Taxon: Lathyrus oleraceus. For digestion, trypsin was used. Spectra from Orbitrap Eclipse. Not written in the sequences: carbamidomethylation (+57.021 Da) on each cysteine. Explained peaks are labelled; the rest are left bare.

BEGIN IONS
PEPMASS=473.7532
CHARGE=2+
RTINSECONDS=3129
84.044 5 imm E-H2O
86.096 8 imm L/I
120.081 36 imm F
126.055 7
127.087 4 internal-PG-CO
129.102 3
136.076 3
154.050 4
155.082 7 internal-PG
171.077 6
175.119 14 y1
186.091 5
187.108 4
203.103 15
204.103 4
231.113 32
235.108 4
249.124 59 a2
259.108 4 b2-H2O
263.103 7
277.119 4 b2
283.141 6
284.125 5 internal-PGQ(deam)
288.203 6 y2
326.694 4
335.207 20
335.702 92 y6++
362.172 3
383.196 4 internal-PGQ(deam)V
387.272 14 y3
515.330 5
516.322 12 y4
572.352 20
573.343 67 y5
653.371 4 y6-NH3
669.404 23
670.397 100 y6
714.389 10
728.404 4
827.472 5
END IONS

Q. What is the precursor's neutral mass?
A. 945.492 Da = 2 × (m/z − 1.00728).

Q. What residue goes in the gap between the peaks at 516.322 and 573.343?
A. A gap of 57.021 fits glycine (G), residue mass 57.021.

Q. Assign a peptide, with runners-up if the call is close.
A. EFPGQ(deam)VLR (probable)

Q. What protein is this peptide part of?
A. Oxygen-evolving enhancer protein 2, chloroplastic (PSBP, P16059, Pisum sativum), residues 114 to 121; number of other genes with the same peptide: 1.

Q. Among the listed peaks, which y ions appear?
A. y1, y2, y3, y4, y5 and y6.

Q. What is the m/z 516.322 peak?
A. Ion y4 is the peak at m/z 516.322: the last 4 residues (QVLR), charge 1+.

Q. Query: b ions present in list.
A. b2.